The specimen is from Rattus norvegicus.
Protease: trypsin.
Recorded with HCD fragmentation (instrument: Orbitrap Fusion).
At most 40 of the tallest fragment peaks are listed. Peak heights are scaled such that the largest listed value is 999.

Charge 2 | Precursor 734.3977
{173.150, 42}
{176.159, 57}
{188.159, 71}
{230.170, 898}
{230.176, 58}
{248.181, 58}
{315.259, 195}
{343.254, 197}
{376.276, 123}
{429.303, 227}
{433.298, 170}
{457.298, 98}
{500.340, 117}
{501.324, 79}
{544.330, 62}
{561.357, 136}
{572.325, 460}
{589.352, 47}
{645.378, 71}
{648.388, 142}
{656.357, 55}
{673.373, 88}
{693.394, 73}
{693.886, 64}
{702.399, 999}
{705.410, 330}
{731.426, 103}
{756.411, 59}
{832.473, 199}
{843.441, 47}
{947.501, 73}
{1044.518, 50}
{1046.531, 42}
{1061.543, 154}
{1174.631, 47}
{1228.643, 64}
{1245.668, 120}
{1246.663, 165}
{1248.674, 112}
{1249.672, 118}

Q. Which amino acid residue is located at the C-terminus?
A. It is lysine (K).

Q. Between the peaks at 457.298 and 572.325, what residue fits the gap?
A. The peaks are 115.027 apart, matching aspartate (D) with residue mass 115.027.

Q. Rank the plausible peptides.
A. [TMT6plex]-LNDTM[Oxidation]SQGK[TMT6plex]
Confidence: 0.99

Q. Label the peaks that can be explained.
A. 230.170 [tag ion], 315.259 [a1], 343.254 [b1], 376.276 [y1], 429.303 [a2], 433.298 [y2], 457.298 [b2], 544.330 [a3], 561.357 [y3], 572.325 [b3], 645.378 [a4], 648.388 [y4], 673.373 [b4], 702.399 [parent-CH4SO++], 731.426 [y5-CH4SO], 756.411 [b5-CH4SO], 832.473 [y6-CH4SO], 843.441 [b6-CH4SO], 947.501 [y7-CH4SO], 1061.543 [y8-CH4SO]

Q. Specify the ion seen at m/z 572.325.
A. That peak, m/z 572.325, is b3: the first 3 residues (LND), charge 1+.

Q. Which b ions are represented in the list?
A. b1, b2, b3 and b4.

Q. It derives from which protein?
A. Arginine-hydroxylase NDUFAF5, mitochondrial (Ndufaf5, B2GV71), residues 334 to 342 (not unique: other genes encoding it, 1).